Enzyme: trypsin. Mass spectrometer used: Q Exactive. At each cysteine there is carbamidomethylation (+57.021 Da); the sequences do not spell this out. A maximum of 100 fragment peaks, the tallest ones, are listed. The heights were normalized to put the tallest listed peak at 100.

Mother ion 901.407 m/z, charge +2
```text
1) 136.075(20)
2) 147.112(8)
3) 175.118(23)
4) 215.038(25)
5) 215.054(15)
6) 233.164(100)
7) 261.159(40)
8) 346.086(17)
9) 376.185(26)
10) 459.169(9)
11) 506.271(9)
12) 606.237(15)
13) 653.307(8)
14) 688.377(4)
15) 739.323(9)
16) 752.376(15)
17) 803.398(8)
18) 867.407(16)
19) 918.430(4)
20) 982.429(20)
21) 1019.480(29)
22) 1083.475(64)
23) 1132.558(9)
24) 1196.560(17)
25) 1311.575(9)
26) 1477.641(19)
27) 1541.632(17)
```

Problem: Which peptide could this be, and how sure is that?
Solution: FLDDDLTDDVM[+15.9949]CAKK (near certain, 99%)

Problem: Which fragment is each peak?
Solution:
- 147.11: y(1)
- 233.16: a(2)
- 261.16: b(2)
- 346.09: internal-DDD
- 376.19: b(3)
- 459.17: internal-LDDD
- 506.27: y(4)
- 606.24: b(5)
- 653.31: y(5)
- 688.38: y(6)-CH4SO
- 752.38: y(6)
- 803.40: y(7)-CH4SO
- 867.41: y(7)
- 918.43: y(8)-CH4SO
- 982.43: y(8)
- 1019.48: y(9)-CH4SO
- 1083.48: y(9)
- 1132.56: y(10)-CH4SO
- 1196.56: y(10)
- 1311.58: y(11)
- 1477.64: y(13)-CH4SO
- 1541.63: y(13)

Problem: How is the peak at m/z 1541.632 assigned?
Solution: The peak at m/z 1541.632 is y(13): the last 13 residues (DDDLTDDVMCAKK), charge 1+.

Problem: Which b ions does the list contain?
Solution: b2, b3 and b5.